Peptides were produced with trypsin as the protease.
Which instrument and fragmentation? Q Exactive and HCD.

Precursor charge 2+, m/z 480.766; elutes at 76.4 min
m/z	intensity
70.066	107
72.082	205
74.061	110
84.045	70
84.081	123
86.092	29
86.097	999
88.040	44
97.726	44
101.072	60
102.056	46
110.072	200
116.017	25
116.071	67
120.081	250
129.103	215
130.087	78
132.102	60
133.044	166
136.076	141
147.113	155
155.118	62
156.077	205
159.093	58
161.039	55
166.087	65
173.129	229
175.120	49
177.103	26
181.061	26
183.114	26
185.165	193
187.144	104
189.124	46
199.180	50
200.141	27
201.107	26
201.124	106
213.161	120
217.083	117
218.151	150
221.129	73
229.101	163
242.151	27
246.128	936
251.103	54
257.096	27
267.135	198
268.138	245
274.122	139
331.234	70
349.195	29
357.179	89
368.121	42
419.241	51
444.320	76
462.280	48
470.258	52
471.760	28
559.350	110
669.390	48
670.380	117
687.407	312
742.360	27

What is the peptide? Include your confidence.
#1 C(cam)IQDLLAK	0.99

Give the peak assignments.
147.11: y1 | 218.15: y2 | 331.23: y3 | 444.32: y4 | 559.35: y5 | 687.41: y6 | 274.12: b2 | 129.10: y1-H2O | 130.09: y1-NH3 | 200.14: y2-H2O | 201.12: y2-NH3 | 669.39: y6-H2O | 670.38: y6-NH3 | 133.04: a1 | 246.13: a2 | 471.76: precursor-H2O(2+) | 242.15: internal IQ | 357.18: internal IQD | 84.05: immonium Q-NH3 | 84.08: immonium K-NH3 | 86.10: immonium L/I | 88.04: immonium D | 101.07: immonium Q

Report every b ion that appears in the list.
b2.

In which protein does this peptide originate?
Pleckstrin homology domain-containing family F member 2 (NEMVEDRAFT_v1g229912, A7SCW3), residues 131 to 138.

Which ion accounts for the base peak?
You are looking at immonium L/I at m/z 86.097, which corresponds to the immonium ion of leucine or isoleucine.

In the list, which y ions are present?
y1, y2, y3, y4, y5 and y6.